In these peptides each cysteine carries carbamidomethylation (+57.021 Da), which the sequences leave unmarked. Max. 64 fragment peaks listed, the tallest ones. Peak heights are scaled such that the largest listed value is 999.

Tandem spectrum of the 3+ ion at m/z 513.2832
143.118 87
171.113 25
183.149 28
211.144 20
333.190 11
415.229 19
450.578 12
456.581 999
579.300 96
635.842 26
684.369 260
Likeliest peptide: GIPISYLEIHPNGK, high, 90%
Molecular formula: C71H112N18O20 | Monoisotopic mass: 1536.8300 Da | Intensity explained: 96% | Bonds covered: 5 of 13 | Observed mass: 1536.828 Da
Annotation: 415.229 = y4 | 333.190 = y6 2+ | 579.300 = y10 2+ | 635.842 = y11 2+ | 684.369 = y12 2+ | 456.581 = y12 3+ | 171.113 = b2 | 143.118 = a2

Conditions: Sample details: run type: standard. Ions fragmented via HCD. Source: synthetic peptides.